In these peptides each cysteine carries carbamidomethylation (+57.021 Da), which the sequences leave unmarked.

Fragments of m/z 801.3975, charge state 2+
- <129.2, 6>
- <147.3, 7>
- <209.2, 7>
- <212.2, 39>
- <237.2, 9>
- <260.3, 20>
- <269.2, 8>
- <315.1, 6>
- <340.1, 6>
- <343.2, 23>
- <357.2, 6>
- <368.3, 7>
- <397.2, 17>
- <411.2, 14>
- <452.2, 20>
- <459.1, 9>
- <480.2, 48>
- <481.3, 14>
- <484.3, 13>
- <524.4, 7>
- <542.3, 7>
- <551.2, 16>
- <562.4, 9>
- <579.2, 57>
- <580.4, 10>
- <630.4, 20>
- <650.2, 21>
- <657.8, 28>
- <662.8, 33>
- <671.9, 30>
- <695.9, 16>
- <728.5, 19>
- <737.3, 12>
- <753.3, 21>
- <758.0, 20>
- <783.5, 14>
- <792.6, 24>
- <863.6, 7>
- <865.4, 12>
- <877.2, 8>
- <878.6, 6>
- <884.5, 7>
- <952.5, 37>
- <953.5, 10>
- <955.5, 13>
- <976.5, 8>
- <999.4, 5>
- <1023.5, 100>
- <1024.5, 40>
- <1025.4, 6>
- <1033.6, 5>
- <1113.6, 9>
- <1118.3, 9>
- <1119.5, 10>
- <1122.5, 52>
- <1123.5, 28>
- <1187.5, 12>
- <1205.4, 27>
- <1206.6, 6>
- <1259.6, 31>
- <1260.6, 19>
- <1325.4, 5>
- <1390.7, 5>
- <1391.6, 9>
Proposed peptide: PNMHVASFAYSHIK
ID confidence: very strong
Could also be: nothing close
Mods: none | Calculated mass: 1600.7820 Da | Precursor mass error: -1.0 ppm | Explained intensity: 75% | Bond coverage: 12 of 13 | Specificity: one end was not made by the enzyme | Order not shown by the fragments: P1-N2
Ion assignments:
129.2: y1-H2O
147.3: y1
212.2: b2
260.3: y2
315.1: a3
343.2: b3
397.2: y3
452.2: a4
480.2: b4
481.3: b4 13C
484.3: y4
551.2: a5
579.2: b5
580.4: b5 13C
630.4: y11++
650.2: b6
671.9: b12++
695.9: y12++
728.5: b13++
737.3: b7
792.6: precursor-H2O++
865.4: y7
884.5: b8
952.5: y8
953.5: y8 13C
955.5: b9
1023.5: y9
1024.5: y9 13C
1118.3: b10
1122.5: y10
1123.5: y10 13C
1187.5: b11-H2O
1205.4: b11
1206.6: b11 13C
1259.6: y11
1260.6: y11 13C
1390.7: y12

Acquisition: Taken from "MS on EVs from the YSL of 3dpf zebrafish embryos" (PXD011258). Organism(s): Danio rerio. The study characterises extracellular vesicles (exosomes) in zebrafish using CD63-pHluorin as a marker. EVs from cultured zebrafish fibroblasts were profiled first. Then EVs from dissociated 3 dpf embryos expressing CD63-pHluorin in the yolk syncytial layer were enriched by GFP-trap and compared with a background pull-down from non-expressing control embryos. Experimental condition: material: extracellular vesicles. Cleaved with trypsin. These are HCD spectra acquired on LTQ Orbitrap. The fragment scans are low resolution (about ±0.5 m/z).